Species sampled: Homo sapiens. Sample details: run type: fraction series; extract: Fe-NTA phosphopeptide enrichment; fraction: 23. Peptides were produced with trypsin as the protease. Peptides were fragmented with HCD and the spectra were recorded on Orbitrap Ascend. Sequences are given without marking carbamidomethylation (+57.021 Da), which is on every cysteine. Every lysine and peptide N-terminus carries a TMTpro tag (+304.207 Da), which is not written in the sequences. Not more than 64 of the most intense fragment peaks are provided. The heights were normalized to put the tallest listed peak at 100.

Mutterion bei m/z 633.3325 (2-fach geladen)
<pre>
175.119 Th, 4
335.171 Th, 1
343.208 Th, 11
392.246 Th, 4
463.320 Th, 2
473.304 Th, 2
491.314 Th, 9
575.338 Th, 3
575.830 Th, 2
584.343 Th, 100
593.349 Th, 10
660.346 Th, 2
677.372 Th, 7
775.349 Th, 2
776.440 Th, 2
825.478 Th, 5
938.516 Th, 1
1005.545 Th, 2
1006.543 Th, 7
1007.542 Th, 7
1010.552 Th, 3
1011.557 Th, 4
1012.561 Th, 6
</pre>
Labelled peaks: y1 175.12; y3 343.21; b1 392.25; a2 463.32; b2-H2O 473.30; b2 491.31; parent-H3PO4^2+ 584.34; y7-H3PO4 677.37; y7 775.35; y8-H3PO4 776.44; b6-H3PO4 825.48
Candidate: SVPPAS[Phospho]PAR (99%)
Modified residues: phosphorylation on S6 | Molecular formula: C46[13C]7H90N13[15N]2O18P | Calculated mass: 1264.6501 Da | Backbone bonds with an ion: 4 of 8 | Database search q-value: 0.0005 | Source protein: Scavenger receptor class F member 2 (SCARF2, Q96GP6) | Residues: 811-819